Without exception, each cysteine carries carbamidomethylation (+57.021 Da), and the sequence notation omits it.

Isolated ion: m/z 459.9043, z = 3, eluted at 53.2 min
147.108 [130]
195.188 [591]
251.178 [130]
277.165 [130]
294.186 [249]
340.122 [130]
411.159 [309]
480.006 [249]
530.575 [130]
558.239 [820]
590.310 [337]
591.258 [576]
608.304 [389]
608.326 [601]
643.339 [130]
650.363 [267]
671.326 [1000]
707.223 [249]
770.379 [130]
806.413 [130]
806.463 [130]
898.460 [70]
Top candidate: DSHAFLVQWFK - 99%
Modifications: none | Calculated mass: 1376.6877 Da | Precursor mass error: +2.4 ppm | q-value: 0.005 | Cleavage: one end was not made by the enzyme
What each peak is: 147.11 y1, 294.19 y2, 608.33 y4, 340.12 b3, 411.16 b4, 558.24 b5, 671.33 b6, 770.38 b7, 898.46 b8, 277.17 y2-NH3, 590.31 y4-H2O

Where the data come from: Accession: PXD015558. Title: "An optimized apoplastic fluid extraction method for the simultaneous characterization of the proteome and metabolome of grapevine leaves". Species of origin: Vitis vinifera. Sample conditions: material: leaf apoplastic fluid; extract: apoplastic proteins, methanol/ammonium acetate precipitated, in-gel trypsin digest. Peptides were produced with trypsin as the protease. The mass spectrometer used for acquisition was TripleTOF 6600.